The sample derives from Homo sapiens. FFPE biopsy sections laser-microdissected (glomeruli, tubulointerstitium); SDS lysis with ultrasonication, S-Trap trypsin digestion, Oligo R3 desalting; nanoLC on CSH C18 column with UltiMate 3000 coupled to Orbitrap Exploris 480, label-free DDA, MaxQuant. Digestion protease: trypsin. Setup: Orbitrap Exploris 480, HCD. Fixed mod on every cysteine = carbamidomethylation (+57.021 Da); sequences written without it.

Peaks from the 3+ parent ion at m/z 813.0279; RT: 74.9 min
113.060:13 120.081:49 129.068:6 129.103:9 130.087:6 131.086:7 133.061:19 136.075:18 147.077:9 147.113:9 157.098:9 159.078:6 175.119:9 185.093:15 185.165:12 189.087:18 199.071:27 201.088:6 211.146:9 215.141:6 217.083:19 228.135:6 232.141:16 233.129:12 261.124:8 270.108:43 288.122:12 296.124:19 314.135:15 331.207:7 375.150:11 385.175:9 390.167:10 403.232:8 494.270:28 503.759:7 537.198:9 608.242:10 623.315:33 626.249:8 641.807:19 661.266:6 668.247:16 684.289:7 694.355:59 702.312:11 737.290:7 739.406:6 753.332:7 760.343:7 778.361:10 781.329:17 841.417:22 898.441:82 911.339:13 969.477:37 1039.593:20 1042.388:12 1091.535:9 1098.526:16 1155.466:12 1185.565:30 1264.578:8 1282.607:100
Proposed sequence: DTASPYEM[Oxidation]MLPSEAGFAEYVGR, 90%; else DTASPYEMM[Oxidation]LPSEAGFAEYVGR, 5%
Modifications: oxidation on M8
Molecular formula: C106H157N25O37S2
Precursor error: +0.2 ppm
Explained intensity: 80%
Protein match: Thiosulfate sulfurtransferase (TST, Q16762)
Protein positions: 66-87
Species: Homo sapiens
Neutral mass: 2436.062 Da
Residues the ladder does not order: D1-T2, P5-M8
Labelled peaks (first sequence): F immonium at 120.081, internal VG-CO at 129.103, Y immonium at 136.075, internal VG at 157.098, internal AS at 159.078, y1+ at 175.119, internal SP at 185.093, a2+ at 189.087, b2-H2O+ at 199.071, internal EA at 201.088, internal LP at 211.146, b2+ at 217.083, y2+ at 232.141, internal PY-CO at 233.129, internal PY at 261.124, b3-H2O+ at 270.108, b3+ at 288.122, internal PSE-H2O at 296.124, internal PSE at 314.135, y3+ at 331.207, b4+ at 375.150, internal PSEA at 385.175, internal PYE at 390.167, y4+ at 494.270, internal PYEM[Oxidation] at 537.198, y5+ at 623.315, y12++ at 641.807, internal PYEM[Oxidation]M at 668.247, y6+ at 694.355, internal PYEM[Oxidation]ML at 781.329, y7+ at 841.417, y8+ at 898.441, b8+ at 911.339, y9+ at 969.477, b9+ at 1042.388, y10+ at 1098.526, b10+ at 1155.466, y11+ at 1185.565, y12-H2O+ at 1264.578, y12+ at 1282.607